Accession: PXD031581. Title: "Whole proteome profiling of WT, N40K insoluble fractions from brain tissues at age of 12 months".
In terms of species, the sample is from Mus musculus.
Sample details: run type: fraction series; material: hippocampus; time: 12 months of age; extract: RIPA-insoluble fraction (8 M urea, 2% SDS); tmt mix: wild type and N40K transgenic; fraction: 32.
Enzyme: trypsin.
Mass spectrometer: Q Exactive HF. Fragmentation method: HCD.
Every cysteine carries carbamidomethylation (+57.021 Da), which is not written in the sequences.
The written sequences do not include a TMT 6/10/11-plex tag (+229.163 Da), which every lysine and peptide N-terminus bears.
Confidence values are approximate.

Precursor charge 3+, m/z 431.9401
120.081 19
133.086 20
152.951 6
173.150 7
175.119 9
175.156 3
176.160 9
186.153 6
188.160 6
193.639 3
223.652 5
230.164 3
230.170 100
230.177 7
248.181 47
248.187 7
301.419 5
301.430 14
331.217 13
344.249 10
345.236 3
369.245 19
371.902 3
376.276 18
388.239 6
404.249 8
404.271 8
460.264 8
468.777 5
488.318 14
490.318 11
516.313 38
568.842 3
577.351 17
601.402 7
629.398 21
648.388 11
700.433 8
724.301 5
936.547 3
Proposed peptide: RFLASNK (99%)
PTMs: only the fixed ones | Chemical formula: C53[13C]8H102N14[15N]2O14 | Precursor error: +1.1 ppm | Share of listed intensity explained: 48% | Cleavages seen: 5 of 6 | Observed mass: 1292.798 Da | Stretches of unproven order: F2-L3
Peaks accounted for: 376.276: y1, 490.318: y2, 577.351: y3, 648.388: y4, 193.639: b1(2+), 516.313: b2-17, 629.398: b3-17, 700.433: b4-17, 120.081: immonium F, 230.170: whole tag